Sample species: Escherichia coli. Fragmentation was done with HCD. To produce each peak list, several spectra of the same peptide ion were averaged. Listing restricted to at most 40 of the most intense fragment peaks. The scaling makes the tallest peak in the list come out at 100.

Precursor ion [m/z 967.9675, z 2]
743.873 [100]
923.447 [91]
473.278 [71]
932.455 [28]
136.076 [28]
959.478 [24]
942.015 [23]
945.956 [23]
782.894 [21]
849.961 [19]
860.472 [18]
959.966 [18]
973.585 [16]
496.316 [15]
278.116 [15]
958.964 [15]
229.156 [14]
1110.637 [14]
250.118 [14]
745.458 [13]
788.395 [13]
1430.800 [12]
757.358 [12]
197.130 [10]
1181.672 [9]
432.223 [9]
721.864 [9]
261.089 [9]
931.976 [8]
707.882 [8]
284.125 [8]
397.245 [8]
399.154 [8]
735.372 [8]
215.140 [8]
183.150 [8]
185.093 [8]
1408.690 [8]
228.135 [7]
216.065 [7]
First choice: TGPDRTETMILRDPFDA
Posterior probability: 90%
Chemical formula: C82H131N23O29S | Share of listed intensity explained: 40% | Bonds covered: 5 of 16 | Source protein: Adenylosuccinate synthetase (purA, P0A7D4) | Residues: 416-432 | Taxon: Escherichia coli | Order taken from the database: T1-D4, T6-E7, T8-D13, P14-D16
Annotation:
mz,ion
228.135,a3
735.372,b13-NH3(2+)
743.873,b13(2+)
757.358,b7
782.894,y13(2+)
923.447,b16(2+)
958.964,precursor-H2O(2+)
959.478,precursor-NH3(2+)
959.966,precursor-NH3(2+) iso1
1408.690,y12